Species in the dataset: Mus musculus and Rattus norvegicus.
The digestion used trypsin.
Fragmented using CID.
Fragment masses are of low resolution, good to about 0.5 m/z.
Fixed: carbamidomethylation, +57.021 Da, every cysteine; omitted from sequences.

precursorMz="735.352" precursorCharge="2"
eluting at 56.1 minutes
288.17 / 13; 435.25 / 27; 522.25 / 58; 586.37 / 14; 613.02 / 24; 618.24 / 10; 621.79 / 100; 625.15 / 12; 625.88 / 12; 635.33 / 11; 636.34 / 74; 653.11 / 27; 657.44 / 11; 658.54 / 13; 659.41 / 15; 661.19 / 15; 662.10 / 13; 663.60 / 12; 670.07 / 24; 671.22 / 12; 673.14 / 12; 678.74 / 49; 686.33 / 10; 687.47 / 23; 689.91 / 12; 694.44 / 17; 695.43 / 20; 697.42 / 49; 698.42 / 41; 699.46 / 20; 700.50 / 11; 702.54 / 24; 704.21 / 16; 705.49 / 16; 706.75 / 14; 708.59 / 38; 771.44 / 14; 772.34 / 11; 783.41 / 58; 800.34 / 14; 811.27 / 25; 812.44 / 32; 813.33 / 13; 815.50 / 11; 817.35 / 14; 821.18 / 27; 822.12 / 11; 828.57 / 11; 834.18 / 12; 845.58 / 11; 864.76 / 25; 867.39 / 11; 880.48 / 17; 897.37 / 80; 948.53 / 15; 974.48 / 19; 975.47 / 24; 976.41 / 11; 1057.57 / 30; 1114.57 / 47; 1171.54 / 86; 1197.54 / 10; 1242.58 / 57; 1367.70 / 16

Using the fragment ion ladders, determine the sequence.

The precursor, m/z 735.352 with charge state 2+, has neutral mass 1468.689 Da.

Take water plus a proton (19.018) as the start and read the y series from the C-terminus:
y2 288.17: +269.15 = a gap consistent with L/I + R
y3 435.25: +147.08 = F
y4 522.25: +87.00 = S
y5 636.34: +114.09 = N
y6 783.41: +147.07 = F
y7 897.37: +113.96 = N
y8 1057.57: +160.20 = C(+57.02)
y9 1114.57: +57.00 = G
y10 1171.54: +56.97 = G
y11 1242.58: +71.04 = A
Whole peptide (MH+) minus the last y ion: 227.12 = a gap consistent with A + R, or K/Q + V, or L/I + N

So far the sequence reads [227.12]AGGCNFNSF[269.15], with masses in place of the unread parts.

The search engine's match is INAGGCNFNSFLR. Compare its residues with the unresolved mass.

227.12 Da is IN, whose residues add up to 227.127.
269.15 Da is LR, whose residues add up to 269.185.
Total: 1468.688 Da calculated, 1468.689 Da from the precursor.

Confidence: 0.99
Assigned peaks: 288.17 -> y(2) | 435.25 -> y(3) | 522.25 -> y(4) | 586.37 -> y(10)(2+) | 621.79 -> y(11)(2+) | 636.34 -> y(5) | 678.74 -> y(12)(2+) | 783.41 -> y(6) | 817.35 -> b(8)-NH3 | 880.48 -> y(7)-NH3 | 897.37 -> y(7) | 948.53 -> b(9) | 1057.57 -> y(8) | 1114.57 -> y(9) | 1171.54 -> y(10) | 1242.58 -> y(11)